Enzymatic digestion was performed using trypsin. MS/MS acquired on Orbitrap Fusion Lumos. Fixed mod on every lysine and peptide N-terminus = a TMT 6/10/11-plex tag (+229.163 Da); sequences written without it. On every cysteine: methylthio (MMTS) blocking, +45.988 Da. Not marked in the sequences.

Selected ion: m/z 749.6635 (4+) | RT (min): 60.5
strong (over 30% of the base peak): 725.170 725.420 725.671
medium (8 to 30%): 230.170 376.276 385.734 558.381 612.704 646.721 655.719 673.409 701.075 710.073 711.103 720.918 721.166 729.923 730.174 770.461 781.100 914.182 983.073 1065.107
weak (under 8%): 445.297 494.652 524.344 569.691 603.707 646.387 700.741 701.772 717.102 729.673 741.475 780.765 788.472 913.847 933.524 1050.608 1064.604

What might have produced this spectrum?
FKLNYKPQEEYPDLS(ph)K
Probability correct: 0.99
Next best: none

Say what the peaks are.
376.276 y1 +K; 741.475 b6^2+; 494.652 b6^3+; 569.691 b8^3+ +PQ; 612.704 b9^3+ +E; 983.073 b10^2+ +E; 655.719 b10^3+; 1064.604 b11^2+ +Y; 710.073 b11^3+; 780.765 b13^3+ +PD; 445.297 y2-98; 558.381 y3-98; 673.409 y4-98; 770.461 y5-98; 385.734 y5-98^2+; 933.524 y6-98; 725.170 p-98^4+; 230.170 whole tag; 725.420 p-98^4+ iso1; 725.671 p-98^4+ iso2; 781.100 b13^3+ iso1; 1065.107 b11^2+ iso1

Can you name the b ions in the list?
b6, b8, b9, b10, b11 and b13.